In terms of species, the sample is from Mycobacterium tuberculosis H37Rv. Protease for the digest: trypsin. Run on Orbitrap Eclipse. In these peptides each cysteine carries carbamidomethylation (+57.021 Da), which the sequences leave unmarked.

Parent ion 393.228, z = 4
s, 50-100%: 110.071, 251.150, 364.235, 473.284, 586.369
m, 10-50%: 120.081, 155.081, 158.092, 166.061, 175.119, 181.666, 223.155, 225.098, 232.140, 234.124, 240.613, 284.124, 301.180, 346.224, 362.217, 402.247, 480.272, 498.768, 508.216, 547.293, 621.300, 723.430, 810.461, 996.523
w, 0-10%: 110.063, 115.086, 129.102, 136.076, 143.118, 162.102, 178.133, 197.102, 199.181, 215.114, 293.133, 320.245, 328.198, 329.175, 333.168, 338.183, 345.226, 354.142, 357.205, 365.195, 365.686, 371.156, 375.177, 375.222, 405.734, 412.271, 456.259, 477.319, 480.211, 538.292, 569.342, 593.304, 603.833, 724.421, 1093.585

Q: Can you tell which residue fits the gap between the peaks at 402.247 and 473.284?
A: The residue mass of alanine (A) is 71.037, which matches the gap of 71.037.

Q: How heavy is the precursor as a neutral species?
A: The expression (m/z − 1.00728) × 4 evaluates to 1568.883 Da.

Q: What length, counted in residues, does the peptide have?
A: 15 residues in total.

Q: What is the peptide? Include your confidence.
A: LLHLPGESHLAGLGR
Confidence: 0.90
Lower-ranked matches: LHLLPGESHLAGLGR, probability 0.05

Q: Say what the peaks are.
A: immonium H at 110.071, int. PG at 155.081, y1-NH3 at 158.092, y1 at 175.119, int. SH-CO at 197.102, a2 at 199.181, y2-NH3 at 215.114, int. LH-CO at 223.155, int. SH at 225.098, y2 at 232.140, int. LH at 251.150, int. PGE at 284.124, y3-NH3 at 328.198, int. SHL at 338.183, y3 at 345.226, b3-H2O at 346.224, int. ESH at 354.142, y7^2 at 362.217, b3 at 364.235, y11^3 at 365.195, int. PGES at 371.156, y4 at 402.247, y8^2 at 405.734, y5-NH3 at 456.259, y5 at 473.284, b4 at 477.319, y10^2 at 498.768, int. PGESH at 508.216, y11-H2O^2 at 538.292, y11^2 at 547.293, y6-NH3 at 569.342, y6 at 586.369, y12^2 at 603.833, int. PGESHL at 621.300, y7 at 723.430, y8 at 810.461, y10 at 996.523, y11 at 1093.585

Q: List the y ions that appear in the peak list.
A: y1, y2, y3, y4, y5, y6, y7, y8, y10, y11 and y12.